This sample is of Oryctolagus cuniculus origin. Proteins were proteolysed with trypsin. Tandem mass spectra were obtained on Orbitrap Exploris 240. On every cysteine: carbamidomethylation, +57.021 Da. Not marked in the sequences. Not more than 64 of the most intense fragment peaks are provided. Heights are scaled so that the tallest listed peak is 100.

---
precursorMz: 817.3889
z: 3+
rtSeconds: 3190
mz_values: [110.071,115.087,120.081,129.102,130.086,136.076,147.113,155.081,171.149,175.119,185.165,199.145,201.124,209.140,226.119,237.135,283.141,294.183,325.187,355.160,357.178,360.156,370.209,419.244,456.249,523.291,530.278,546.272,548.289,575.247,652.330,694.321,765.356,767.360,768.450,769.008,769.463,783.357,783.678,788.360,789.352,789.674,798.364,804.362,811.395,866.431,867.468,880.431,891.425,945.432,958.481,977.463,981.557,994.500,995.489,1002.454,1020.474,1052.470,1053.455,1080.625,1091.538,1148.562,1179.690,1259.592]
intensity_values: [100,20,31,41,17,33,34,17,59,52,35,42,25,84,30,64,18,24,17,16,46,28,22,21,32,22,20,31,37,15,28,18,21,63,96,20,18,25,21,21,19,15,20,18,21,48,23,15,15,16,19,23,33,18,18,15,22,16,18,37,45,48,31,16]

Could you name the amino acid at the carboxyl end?
Lysine (K).

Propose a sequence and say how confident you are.
VVGNPFDSQTEQGPQVDETQFK (99%)

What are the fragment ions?
y6 (767.360) | a2 (171.149) | y7 (866.431) | y10 (1148.562) | y9 (1091.538) | b2 (199.145) | y1-H2O (129.102) | y1 (147.113) | F immonium (120.081) | y9(2+) (546.272) | internal-PFD (360.156) | y5 (652.330) | y2 (294.183) | y8-NH3 (977.463) | b4 (370.209) | y4 (523.291) | p-H2O(3+) (811.395) | y8 (994.500) | internal-QGP (283.141) | y12-H2O(2+) (694.321) | internal-PQV (325.187) | y1-NH3 (130.086) | y11-NH3 (1259.592) | internal-PFDSQ (575.247)

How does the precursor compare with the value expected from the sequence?
Calc. m/z 817.3872, error +2.1 ppm.

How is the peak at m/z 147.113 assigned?
The ion observed at m/z 147.113 is y1. It represents the last residue (K), charge 1+.